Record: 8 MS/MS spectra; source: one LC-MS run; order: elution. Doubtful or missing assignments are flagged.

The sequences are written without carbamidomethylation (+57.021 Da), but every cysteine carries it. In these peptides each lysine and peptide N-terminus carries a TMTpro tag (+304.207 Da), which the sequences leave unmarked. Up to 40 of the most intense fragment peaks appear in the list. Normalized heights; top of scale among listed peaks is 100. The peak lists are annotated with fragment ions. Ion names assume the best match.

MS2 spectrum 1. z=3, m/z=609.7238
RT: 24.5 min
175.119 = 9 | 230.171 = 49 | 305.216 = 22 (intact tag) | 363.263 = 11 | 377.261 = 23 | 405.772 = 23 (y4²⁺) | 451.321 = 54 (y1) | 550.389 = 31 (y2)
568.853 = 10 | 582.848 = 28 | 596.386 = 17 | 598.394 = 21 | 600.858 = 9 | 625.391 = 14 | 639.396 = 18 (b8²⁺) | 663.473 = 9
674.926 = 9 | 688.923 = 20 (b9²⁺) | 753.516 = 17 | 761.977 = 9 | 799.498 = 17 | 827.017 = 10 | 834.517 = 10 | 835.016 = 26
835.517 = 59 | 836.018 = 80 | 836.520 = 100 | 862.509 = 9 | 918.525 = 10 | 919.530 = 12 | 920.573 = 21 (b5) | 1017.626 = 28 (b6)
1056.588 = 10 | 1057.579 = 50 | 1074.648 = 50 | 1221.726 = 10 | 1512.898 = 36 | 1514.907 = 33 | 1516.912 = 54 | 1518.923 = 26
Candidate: FVRRGPIFVK, outside chance

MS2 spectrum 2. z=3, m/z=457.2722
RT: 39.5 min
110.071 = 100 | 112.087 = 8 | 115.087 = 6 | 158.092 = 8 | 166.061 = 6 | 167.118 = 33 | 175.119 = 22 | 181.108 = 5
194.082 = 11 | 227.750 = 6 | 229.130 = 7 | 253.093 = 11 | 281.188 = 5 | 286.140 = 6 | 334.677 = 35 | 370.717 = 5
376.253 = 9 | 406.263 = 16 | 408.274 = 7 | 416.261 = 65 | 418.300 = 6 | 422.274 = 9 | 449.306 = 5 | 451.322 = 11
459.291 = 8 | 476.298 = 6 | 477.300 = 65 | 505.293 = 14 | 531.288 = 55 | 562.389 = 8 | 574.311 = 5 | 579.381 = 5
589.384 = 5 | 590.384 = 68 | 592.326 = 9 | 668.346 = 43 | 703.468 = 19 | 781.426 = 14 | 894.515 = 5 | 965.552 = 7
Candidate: no confident match

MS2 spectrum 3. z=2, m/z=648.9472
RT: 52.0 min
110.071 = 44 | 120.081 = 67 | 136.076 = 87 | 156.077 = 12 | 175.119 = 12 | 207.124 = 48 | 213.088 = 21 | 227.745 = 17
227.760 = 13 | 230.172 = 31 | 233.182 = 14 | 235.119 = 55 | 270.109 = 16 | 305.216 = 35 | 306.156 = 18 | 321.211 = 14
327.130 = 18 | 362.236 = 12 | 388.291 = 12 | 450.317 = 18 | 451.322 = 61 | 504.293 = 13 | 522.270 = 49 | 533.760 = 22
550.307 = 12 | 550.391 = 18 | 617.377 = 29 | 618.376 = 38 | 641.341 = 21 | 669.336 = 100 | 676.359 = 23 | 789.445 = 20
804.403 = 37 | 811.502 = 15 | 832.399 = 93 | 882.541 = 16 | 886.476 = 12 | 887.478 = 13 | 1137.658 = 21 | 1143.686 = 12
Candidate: no reliable match

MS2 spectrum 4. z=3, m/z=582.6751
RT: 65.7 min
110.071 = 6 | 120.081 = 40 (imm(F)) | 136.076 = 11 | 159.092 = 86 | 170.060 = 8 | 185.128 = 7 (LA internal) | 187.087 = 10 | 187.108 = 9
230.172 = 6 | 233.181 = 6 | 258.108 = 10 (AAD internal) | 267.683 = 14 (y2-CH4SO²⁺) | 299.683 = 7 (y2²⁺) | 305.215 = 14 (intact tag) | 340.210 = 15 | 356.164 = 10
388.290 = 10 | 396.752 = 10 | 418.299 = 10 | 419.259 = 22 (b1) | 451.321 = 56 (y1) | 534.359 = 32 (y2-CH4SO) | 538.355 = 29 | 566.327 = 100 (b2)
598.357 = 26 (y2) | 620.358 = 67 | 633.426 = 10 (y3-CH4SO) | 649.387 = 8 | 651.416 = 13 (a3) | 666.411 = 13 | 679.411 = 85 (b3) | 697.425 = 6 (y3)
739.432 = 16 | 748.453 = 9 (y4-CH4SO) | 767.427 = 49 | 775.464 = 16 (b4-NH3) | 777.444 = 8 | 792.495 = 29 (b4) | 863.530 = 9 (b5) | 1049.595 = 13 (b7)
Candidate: NFILAADVM[Oxidation]K, secure
Elemental formula: C67[13C]14H134N14[15N]4O21S
Theoretical neutral mass: 1745.0043 Da
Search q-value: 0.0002

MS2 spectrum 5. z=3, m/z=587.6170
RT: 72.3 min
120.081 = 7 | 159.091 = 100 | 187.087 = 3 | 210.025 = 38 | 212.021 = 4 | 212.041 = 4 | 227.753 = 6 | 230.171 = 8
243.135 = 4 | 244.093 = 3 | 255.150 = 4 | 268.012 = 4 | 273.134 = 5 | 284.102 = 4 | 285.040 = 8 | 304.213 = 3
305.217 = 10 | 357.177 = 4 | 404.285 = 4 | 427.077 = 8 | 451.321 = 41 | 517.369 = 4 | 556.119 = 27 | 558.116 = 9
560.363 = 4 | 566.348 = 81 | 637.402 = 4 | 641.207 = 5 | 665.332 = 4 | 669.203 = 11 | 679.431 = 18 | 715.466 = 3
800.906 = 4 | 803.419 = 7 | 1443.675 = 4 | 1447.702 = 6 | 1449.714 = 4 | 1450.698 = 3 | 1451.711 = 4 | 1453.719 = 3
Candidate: none found

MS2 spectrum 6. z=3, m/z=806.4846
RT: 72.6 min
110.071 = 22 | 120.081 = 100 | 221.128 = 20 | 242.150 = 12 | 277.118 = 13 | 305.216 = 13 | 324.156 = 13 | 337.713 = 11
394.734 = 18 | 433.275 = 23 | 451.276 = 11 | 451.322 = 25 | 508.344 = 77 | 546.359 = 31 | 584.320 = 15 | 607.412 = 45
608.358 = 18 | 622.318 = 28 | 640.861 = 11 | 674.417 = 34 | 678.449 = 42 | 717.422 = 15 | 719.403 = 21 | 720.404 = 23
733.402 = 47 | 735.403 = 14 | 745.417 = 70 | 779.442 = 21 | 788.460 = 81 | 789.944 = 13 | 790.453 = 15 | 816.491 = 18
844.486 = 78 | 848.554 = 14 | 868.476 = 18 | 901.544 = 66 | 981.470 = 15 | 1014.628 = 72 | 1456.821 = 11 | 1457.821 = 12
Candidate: no reliable match

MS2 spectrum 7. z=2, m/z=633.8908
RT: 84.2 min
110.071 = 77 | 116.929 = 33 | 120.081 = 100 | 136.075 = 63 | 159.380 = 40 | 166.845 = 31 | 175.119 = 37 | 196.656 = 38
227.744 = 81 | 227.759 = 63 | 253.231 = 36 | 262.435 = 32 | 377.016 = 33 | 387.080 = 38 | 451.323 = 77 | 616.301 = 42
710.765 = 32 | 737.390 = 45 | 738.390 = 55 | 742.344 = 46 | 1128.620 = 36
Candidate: no reliable match

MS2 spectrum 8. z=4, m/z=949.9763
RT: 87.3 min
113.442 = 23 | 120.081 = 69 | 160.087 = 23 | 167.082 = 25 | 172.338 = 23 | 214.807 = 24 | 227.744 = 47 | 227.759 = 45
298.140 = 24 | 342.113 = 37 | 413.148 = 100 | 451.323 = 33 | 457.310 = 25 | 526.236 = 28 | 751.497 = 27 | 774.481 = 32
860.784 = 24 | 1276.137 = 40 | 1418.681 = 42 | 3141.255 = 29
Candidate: no confident match

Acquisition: The sample analysed here came from Homo sapiens. Recorded for this sample: material: cells. Protease: trypsin. Frag. method: HCD.